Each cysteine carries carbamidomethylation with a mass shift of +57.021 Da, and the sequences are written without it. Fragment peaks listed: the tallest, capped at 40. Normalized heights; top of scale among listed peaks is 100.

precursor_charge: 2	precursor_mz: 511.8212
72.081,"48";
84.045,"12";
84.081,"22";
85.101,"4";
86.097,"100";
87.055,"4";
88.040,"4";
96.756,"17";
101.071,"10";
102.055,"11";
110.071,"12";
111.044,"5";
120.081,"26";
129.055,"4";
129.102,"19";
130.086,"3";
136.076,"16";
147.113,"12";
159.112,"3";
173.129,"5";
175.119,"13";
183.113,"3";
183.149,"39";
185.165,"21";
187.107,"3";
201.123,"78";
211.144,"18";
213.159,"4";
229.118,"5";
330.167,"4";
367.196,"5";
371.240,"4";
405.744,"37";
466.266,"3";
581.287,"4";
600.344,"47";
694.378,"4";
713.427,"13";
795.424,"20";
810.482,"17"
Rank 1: VLPLGGITPR
Assignment confidence: high
Calculated monoisotopic mass: 1021.6284 Da
Error: -0.6 ppm
Share of listed intensity explained: 52%
Bond coverage: 4 of 9
Order not fixed by the main ion series: V1-L2, G5-P9
Peak identities:
Imm-V 72.081
Imm-L/I 86.097
y1 175.119
internal LP-CO 183.149
a2 185.165
internal LP 211.144
b2 213.159
y8^2 405.744
y6 600.344
y7 713.427
y8 810.482

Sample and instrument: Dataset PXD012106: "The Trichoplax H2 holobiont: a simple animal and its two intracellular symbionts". Organism of origin: Trichoplax sp. H2. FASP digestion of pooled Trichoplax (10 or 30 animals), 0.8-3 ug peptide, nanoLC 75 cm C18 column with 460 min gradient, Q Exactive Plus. Peptides were produced with trypsin as the protease. Fragment ions were generated by HCD.